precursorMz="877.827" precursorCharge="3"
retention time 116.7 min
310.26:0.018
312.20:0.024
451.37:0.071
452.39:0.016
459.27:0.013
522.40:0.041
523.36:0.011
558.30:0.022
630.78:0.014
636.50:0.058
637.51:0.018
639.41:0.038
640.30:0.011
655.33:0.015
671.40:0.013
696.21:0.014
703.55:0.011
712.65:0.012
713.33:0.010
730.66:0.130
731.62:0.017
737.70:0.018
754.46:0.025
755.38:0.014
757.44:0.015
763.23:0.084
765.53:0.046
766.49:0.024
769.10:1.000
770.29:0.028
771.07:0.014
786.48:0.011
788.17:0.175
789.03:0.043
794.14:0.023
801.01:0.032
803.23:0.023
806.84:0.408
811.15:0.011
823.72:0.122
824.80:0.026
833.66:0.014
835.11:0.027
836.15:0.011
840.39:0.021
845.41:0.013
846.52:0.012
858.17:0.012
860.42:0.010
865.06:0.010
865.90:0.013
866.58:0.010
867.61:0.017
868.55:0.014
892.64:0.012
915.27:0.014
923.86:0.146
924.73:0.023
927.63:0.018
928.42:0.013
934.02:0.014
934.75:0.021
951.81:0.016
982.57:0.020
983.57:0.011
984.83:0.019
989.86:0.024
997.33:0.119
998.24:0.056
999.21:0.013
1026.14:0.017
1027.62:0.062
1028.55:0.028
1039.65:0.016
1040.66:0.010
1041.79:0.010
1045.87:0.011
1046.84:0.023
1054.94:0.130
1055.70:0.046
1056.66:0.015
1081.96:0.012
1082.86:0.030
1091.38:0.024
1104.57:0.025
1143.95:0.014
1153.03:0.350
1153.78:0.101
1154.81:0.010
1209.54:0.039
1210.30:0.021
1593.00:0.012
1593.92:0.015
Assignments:
451.37 y1
522.40 y2
636.50 y3
765.53 y4
1027.62 y6
788.17 y8 2+
823.72 y9 2+
923.86 y11 2+
997.33 y12 2+
1054.94 y13 2+
1153.03 y15 2+
769.10 y15 3+
806.84 y16 3+
639.41 b6
803.23 b12 2+
1091.38 b17 2+
794.14 b12-H2O 2+
730.66 y7 2+ or y14-H2O 3+
763.23 y15-NH3 3+ or y15-H2O 3+
452.39 y1 M+1
523.36 y2 M+1
637.51 y3 M+1
640.30 b6 M+1
766.49 y4 M+1
1028.55 y6 M+1
Peptide call: ITLPVDFVTADK(tmtpro)FDENAK(tmtpro)
How sure: 99%
Alternative assignments: none in contention
PTMs: a TMTpro tag on K12 and a TMTpro tag on K18 | Chemical formula: C108[13C]14H193N23[15N]4O36 | Calculated monoisotopic mass: 2630.4453 Da | Matched intensity: 71% | Backbone bonds with an ion: 12 of 17 | Protein's organism: Homo sapiens | Residues the ladder does not order: I1-T2, P4-V5, V8-T9, D11-K12, F13-D14

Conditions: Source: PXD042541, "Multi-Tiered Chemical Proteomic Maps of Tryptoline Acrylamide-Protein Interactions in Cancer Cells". The analysed material came from Homo sapiens. Conditions of this sample: strain: Ramos; material: cells. Peptides were produced with trypsin as the protease. MS2 fragmentation method: CID. Fragment masses are of low resolution, good to about 0.5 m/z.